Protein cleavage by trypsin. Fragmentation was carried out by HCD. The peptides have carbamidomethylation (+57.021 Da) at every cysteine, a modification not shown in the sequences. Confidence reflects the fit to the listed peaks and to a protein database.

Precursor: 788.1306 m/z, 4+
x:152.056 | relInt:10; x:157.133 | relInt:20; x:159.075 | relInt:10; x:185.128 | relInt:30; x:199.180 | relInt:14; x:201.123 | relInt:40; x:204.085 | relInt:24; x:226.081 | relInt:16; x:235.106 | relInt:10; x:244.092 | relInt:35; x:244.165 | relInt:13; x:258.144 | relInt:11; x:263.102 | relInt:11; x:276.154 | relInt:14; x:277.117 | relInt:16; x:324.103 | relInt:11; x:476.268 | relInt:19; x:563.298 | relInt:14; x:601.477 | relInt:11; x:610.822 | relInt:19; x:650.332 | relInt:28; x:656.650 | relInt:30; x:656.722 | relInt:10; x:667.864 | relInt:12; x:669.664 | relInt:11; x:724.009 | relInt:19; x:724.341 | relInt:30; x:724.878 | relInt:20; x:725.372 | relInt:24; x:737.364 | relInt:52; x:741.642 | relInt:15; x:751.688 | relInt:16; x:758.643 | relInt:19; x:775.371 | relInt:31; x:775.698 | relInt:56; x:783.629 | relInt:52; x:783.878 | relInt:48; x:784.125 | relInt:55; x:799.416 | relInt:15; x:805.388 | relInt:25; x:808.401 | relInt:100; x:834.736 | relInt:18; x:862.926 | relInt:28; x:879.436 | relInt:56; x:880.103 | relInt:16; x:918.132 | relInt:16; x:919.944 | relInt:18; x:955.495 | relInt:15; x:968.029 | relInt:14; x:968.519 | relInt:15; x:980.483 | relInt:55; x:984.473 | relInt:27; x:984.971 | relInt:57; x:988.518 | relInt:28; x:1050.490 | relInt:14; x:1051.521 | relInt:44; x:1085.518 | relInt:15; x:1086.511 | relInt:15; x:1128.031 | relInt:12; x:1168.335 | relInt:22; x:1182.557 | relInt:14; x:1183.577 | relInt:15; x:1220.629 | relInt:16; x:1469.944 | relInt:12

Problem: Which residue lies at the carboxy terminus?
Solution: It is lysine (K).

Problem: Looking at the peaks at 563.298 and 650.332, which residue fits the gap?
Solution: Here the gap is 87.034, a match for serine (S) with its residue mass of 87.032.

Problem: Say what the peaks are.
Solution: {"276.15": "y2 +EK", "476.27": "y4 +SL", "563.30": "y5 +S", "650.33": "y6 +S", "737.36": "y7 +S", "808.40": "y8 +A", "879.44": "y9 +A", "980.48": "y10 +T", "1051.52": "y11 +A", "1182.56": "y12 +M", "1050.49": "y20++", "1220.63": "b10", "610.82": "b10++", "724.88": "b12++ +LD", "862.93": "b14++ +FE", "919.94": "b15++ +N", "984.47": "b16++ +E", "656.65": "b16+++", "1085.52": "b18++ +MA", "724.01": "b18+++", "258.14": "y2-H2O", "201.12": "a2", "783.63": "precursor-H2O++++", "783.88": "precursor-NH3++++", "157.13": "internal AL-CO", "159.08": "internal AS", "185.13": "internal AL", "226.08": "internal EN-H2O", "235.11": "internal DF-CO", "244.09": "internal EN", "263.10": "internal DF", "277.12": "internal FE", "724.34": "b18+++ iso1", "725.37": "b12++ iso1", "784.13": "precursor-NH3++++ iso1", "984.97": "b16++ iso1"}

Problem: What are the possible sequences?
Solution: DIKEKLCYVALDFENEMATAASSSSLEK, near certain, 99%

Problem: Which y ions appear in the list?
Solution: y2, y4, y5, y6, y7, y8, y9, y10, y11, y12 and y20.

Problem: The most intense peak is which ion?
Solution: Assignment for m/z 808.401: y8, i.e. the last 8 residues (ASSSSLEK), charge 1+.

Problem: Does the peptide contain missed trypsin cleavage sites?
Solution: 2 altogether: after K3 and K5.